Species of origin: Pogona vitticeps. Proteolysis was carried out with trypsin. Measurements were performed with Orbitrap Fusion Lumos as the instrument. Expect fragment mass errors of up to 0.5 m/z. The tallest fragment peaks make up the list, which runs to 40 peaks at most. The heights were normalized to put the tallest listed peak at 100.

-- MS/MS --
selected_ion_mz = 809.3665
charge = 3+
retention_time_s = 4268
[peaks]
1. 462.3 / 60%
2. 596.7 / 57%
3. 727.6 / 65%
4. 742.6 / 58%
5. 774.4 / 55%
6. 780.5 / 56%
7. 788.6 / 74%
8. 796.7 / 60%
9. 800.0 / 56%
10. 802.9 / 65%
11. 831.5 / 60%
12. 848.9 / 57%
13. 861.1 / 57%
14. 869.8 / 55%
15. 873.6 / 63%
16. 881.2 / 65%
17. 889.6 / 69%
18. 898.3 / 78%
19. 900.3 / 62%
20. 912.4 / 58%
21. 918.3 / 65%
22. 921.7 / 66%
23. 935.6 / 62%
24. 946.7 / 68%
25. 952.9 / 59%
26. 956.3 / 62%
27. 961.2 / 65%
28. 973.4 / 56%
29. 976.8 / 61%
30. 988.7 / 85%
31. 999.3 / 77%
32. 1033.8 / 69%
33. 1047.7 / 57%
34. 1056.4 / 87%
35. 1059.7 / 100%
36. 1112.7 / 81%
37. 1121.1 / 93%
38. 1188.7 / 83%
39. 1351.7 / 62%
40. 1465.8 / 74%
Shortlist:
- GQEDSNGC(cam)INYEAFVRHIMSV (confidence 0.99)
Mods: carbamidomethylation on C8
Elemental formula: C102H156N30O35S2
Monoisotopic mass: 2425.0791 Da
Intensity explained: 27%
Bonds covered: 9 of 20
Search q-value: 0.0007
Protein: Calglandulin (MYL1, A0A6J0SRC1)
Location: 169-189
Measured neutral mass: 2425.078 Da
Residues whose order the peaks leave open: G1-Q2, S5-I9, F14-V15, R16-V21
Identified fragments:
  742.6 y(6)+
  988.7 y(8)+
  999.3 y(17)++
  1056.4 y(18)++
  1059.7 y(9)+
  1121.1 y(19)++
  1188.7 y(10)+
  1351.7 y(11)+
  1465.8 y(12)+